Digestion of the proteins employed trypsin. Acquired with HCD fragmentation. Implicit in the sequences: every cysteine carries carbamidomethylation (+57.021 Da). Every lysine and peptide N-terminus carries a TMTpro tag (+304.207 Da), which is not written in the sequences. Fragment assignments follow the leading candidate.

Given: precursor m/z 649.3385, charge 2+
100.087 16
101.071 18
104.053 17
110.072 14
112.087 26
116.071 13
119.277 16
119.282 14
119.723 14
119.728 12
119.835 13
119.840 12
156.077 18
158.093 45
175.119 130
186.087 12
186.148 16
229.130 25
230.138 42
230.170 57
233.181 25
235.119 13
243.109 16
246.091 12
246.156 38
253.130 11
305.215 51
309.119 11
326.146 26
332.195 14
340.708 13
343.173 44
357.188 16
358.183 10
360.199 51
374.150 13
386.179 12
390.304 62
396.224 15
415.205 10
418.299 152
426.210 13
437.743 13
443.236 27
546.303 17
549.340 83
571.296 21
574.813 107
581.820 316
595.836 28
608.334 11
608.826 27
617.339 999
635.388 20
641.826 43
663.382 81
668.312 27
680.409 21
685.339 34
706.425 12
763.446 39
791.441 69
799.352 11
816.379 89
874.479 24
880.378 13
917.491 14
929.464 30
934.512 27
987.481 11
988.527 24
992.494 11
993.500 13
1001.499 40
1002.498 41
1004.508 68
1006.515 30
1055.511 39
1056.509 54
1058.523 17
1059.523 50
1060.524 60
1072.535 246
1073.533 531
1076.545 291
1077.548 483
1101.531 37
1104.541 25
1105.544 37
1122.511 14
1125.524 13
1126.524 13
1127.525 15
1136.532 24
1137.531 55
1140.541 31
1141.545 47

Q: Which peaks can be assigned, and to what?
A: 175.119 is y1 | 246.156 is y2 | 360.199 is y3 | 880.378 is y7 | 418.299 is b1 | 549.340 is b2 | 663.382 is b3 | 791.441 is b4 | 158.093 is y1-NH3 | 229.130 is y2-NH3 | 343.173 is y3-NH3 | 443.236 is y4-CH4SO | 571.296 is y5-CH4SO | 685.339 is y6-CH4SO | 816.379 is y7-CH4SO | 874.479 is b5-CH4SO | 988.527 is b6-CH4SO | 1105.544 is b7-H2O | 390.304 is a1 | 635.388 is a3 | 763.446 is a4 | 617.339 is precursor-CH4SO++ | 101.071 is immonium Q | 104.053 is immonium M | 112.087 is immonium R-NH3 | 305.215 is whole tag

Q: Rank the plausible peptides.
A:
- LMNQM(ox)NAR - 0.99

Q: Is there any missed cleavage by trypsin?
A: None.

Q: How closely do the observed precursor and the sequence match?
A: The m/z should be 649.3374 in theory, so the error is +1.6 ppm.

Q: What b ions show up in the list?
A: b1, b2, b3 and b4.